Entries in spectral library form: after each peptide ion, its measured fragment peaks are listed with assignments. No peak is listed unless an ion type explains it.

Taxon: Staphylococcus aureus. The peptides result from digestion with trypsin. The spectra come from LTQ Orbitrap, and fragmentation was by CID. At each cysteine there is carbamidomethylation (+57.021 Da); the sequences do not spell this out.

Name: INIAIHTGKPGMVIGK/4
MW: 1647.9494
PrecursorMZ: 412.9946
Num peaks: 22
200.14 7 a2
211.11 5 b2-NH3
228.13 21 b2
299.17 1 int. NIA
331.70 1 b6^2
341.22 2 b3
351.21 3 y7^2
375.55 5 y11^3
395.23 3 b4-NH3
436.92 20 y13^3
443.76 2 y9^2
474.62 100 y14^3
494.29 10 y10^2
512.63 76 y15^3
550.33 1 prec^3
553.81 1 y11-H2O^2
562.82 4 y11^2
619.36 5 y12^2
645.87 2 y13-H2O^2
646.37 3 y13-H2O^2 M+1
654.88 25 y13^2
701.40 4 y7
Confidence: 0.99

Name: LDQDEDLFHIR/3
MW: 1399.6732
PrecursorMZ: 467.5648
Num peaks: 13
201.12 51 a2
229.12 100 b2
343.21 4 y5^2
391.53 4 y9^3
400.72 5 y6^2
425.26 4 y3
461.56 12 prec-H2O^3
522.76 23 y8^2
577.78 21 y9-H2O^2
578.28 28 y9-NH3^2
586.79 56 y9^2
635.30 6 y10-H2O^2
644.30 57 y10^2
Confidence: 0.99

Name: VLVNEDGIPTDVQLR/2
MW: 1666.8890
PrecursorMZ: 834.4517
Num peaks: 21
416.26 4 y3
515.33 9 y4
555.31 3 b5
630.35 2 y5
670.34 3 b6
710.34 4 b7-NH3
727.36 1 b7
728.37 4 y13^2
810.45 3 y7-H2O
812.45 6 a8
822.43 3 b8-H2O
823.42 21 b8-NH3
825.44 4 prec-H2O^2
828.46 100 y7
840.45 4 b8
998.56 5 y9
1113.59 5 y10
1153.57 2 b11
1235.61 1 b12-NH3
1252.65 4 b12
1356.68 3 y12
Confidence: 0.99